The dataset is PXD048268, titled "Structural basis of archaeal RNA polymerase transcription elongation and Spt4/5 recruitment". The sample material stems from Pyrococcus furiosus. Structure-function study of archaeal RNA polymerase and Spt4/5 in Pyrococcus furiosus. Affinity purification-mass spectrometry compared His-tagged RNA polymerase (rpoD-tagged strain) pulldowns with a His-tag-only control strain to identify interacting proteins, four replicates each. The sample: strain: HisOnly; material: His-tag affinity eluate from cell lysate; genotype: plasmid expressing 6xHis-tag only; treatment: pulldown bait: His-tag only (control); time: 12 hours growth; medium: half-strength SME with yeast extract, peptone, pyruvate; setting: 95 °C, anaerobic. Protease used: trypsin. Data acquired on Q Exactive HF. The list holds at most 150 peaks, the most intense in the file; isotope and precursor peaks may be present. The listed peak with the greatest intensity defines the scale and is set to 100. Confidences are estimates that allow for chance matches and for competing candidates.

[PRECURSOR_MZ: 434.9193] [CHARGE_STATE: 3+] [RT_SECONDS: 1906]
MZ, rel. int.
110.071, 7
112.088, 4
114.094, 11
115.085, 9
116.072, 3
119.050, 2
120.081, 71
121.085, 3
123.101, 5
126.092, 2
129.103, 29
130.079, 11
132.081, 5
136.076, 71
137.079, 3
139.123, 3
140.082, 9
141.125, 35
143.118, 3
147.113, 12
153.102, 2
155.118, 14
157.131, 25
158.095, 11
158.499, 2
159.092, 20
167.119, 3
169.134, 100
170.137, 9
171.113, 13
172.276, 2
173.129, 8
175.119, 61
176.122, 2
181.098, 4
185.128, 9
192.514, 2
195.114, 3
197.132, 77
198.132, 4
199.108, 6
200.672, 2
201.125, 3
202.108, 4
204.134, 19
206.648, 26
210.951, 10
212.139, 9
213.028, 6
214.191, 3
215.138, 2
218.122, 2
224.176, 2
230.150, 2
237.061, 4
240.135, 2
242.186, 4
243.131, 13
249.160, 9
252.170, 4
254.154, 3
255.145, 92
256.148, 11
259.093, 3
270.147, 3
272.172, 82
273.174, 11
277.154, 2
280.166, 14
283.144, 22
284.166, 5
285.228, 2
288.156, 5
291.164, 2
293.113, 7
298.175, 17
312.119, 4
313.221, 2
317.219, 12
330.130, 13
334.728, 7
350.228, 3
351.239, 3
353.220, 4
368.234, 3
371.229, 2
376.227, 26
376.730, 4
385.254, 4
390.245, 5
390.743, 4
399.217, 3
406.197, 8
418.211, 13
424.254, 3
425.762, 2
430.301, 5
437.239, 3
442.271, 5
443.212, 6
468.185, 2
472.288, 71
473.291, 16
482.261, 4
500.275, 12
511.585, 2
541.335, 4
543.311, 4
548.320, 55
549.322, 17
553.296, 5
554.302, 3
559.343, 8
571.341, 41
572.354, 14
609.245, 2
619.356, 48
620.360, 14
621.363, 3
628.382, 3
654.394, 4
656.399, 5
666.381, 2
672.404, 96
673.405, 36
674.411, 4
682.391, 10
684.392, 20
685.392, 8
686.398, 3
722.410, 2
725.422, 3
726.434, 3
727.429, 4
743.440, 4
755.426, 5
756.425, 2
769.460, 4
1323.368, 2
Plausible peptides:
1. KLEEALAIYPR: very high, 99%
Chemical formula: C60H99N15O17 | Calculated monoisotopic mass: 1301.7343 Da | Intensity explained: 34% | Order taken from the database: K1-L2, A5-L6
Explained peaks: 112.088 imm R-NH3 | 136.076 imm Y | 137.079 imm Y isotope | 158.095 y1-NH3+ | 175.119 y1+ | 176.122 y1+ isotope | 214.191 a2+ | 218.122 y3++ | 224.176 b2-H2O+ | 242.186 b2+ | 255.145 y2-NH3+ | 256.148 y2-NH3+ isotope | 272.172 y2+ | 273.174 y2+ isotope | 277.154 b5-H2O++ | 312.119 internal-EEA-H2O | 330.130 internal-EEA | 353.220 b3-H2O+ | 371.229 b3+ | 418.211 y3-NH3+ | 443.212 internal-LEEA | 482.261 b4-H2O+ | 500.275 b4+ | 548.320 y4+ | 549.322 y4+ isotope | 553.296 b5-H2O+ | 554.302 b5-H2O+ isotope | 619.356 y5+ | 620.360 y5+ isotope | 621.363 y5+ 2nd isotope | 656.399 a6+ | 666.381 b6-H2O+ | 684.392 b6+ | 685.392 b6+ isotope | 686.398 b6+ 2nd isotope | 755.426 b7+ | 756.425 b7+ isotope